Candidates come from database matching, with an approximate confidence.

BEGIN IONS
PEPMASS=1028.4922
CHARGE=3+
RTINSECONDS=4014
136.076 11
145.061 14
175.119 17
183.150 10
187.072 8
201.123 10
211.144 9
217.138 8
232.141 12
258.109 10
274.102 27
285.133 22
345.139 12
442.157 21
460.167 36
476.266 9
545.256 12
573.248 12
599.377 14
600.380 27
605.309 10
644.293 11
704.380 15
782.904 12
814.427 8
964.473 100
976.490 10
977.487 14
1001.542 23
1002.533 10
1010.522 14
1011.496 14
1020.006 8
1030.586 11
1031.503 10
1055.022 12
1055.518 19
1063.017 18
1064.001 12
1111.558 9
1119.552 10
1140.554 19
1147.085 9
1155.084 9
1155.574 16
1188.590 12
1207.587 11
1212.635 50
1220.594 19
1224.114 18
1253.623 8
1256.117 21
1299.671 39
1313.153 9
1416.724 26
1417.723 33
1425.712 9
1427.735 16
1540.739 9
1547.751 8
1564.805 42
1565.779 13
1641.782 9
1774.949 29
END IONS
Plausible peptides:
#1 SGEADIAM[Oxidation]AIGVEQMHQSPNPTVVEMIGR | 65%
#2 SGEADIAMAIGVEQM[Oxidation]HQSPNPTVVEMIGR | 35%
Observed mass: 3082.455 Da
Marked peaks for the leading candidate:
145.061: b2
175.119: y1
187.072: internal GE
201.123: internal TV
232.141: y2
258.109: internal EQ
274.102: b3
345.139: b4
442.157: b5-H2O
460.167: b5
476.266: y4
545.256: a6
573.248: b6
605.309: y5
644.293: b7
704.380: y6
782.904: y14^2
1001.542: y9
1055.022: y19^2
1055.518: y19^2 M+1
1111.558: y20^2
1147.085: y21^2
1188.590: y22-CH4SO^2
1212.635: y11
1220.594: y22^2
1224.114: y23-CH4SO^2
1256.117: y23^2
1299.671: y12
1427.735: y13
1547.751: y14-NH3
1564.805: y14

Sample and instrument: The sample: organism: Metallosphaera javensis; material: whole cells; treatment: none (host monoculture). Peptides were produced with trypsin as the protease. These are HCD spectra acquired on Orbitrap Exploris 480.